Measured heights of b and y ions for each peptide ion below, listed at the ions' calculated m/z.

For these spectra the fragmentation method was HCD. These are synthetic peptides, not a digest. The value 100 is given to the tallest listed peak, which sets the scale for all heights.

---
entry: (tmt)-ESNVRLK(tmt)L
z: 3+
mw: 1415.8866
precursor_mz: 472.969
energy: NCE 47
masses: [132.102,359.213,408.232,429.310,446.245,489.360,529.848,560.288,602.444,659.356,928.541]
heights: [15,55,15,4,47,58,10,100,32,25,6]
assignment: ["y1","b1","b5^2","y5^2","b2","y2","y7^2","b3","y3","b4","b6"]

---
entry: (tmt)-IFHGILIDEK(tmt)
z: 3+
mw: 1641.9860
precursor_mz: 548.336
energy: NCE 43
masses: [314.194,342.705,343.254,376.276,399.247,455.789,490.323,505.318,620.345,627.382,684.403,733.429,797.487,846.513]
heights: [89,100,21,17,9,1,60,27,26,7,19,12,3,6]
assignment: ["b3^2","b4^2","b1","y1","b5^2","b6^2","b2","y2","y3","b3","b4","y4","b5","y5"]

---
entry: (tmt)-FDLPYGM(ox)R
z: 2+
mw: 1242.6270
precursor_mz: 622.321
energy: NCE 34
masses: [175.119,377.239,379.176,492.266,605.350,639.292,702.402,752.376,865.466,867.403,922.487,1069.523]
heights: [31,13,1,100,38,5,3,12,9,2,9,1]
assignment: ["y1","b1","y3","b2","b3","y5","b4","y6","b5","y7","b6","b7"]

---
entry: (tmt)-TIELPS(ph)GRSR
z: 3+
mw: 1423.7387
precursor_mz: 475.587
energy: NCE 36
masses: [175.119,238.140,262.151,331.218,444.302,475.274,573.345,686.429]
heights: [16,9,6,22,47,8,100,12]
assignment: ["y1","y4^2","y2","b1","b2","y4","b3","b4"]

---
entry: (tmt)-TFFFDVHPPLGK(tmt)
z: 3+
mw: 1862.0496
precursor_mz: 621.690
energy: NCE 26
masses: [322.221,370.747,433.297,439.276,488.811,546.381,562.292,610.819,625.355,643.434,715.887,740.487,887.450,986.518,1123.577]
heights: [4,100,2,5,21,1,25,6,1,12,1,30,27,16,25]
assignment: ["y4^2","y5^2","y2","y6^2","y7^2","y3","b7^2","b8^2","b3","y4","b10^2","y5","b5","b6","b7"]

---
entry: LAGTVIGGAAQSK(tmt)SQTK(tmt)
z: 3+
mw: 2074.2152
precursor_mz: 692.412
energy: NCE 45
masses: [185.128,242.150,343.198,376.276,442.266,477.323,525.340,568.856,605.382,632.885,668.403,692.411,703.922,732.433,760.943,811.467,817.486,981.573,1049.672,1136.704]
heights: [100,39,17,78,6,34,11,21,18,16,25,52,7,11,48,4,19,7,7,14]
assignment: ["b2","b3","b4","y1","b5","y2","y5^2","y6^2","y3","y7^2","y8^2","b13^2","y9^2","y10^2","y11^2","b10","y12^2","y16^2","y5","y6"]